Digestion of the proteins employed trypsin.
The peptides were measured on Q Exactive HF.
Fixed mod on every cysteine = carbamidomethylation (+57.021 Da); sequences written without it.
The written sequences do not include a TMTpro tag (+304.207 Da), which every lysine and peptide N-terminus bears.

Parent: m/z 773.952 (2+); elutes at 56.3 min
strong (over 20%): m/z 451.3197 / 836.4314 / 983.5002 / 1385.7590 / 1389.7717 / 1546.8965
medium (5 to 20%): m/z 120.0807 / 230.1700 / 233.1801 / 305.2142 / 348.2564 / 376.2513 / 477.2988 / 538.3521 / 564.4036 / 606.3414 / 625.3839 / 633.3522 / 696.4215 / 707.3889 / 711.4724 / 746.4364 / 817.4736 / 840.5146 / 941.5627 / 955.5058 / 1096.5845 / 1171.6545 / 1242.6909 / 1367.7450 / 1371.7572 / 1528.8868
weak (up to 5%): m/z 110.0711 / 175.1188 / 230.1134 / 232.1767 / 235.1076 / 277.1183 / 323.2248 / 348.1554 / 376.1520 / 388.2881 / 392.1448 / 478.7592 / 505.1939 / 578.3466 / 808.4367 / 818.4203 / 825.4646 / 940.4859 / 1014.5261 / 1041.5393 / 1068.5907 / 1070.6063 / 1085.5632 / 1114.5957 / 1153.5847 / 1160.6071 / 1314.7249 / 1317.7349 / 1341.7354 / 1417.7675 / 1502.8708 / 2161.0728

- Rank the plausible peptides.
  ATETEFIK
Confidence: 0.99
Other candidates: none

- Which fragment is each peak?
  451.3197 [y1], 564.4036 [y2], 711.4724 [y3], 840.5146 [y4], 941.5627 [y5], 1070.6063 [y6], 1171.6545 [y7], 376.2513 [b1], 477.2988 [b2], 606.3414 [b3], 707.3889 [b4], 836.4314 [b5], 983.5002 [b6], 1096.5845 [b7], 818.4203 [b5-H2O], 348.2564 [a1], 578.3466 [a3], 808.4367 [a5], 955.5058 [a6], 1068.5907 [a7], 1546.8965 [p], 120.0807 [immonium F], 305.2142 [whole tag]

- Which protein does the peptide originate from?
  Testis expressed 2 (Tex2, G3V9L1), residues 1000 to 1007.

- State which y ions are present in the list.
  y1, y2, y3, y4, y5, y6 and y7.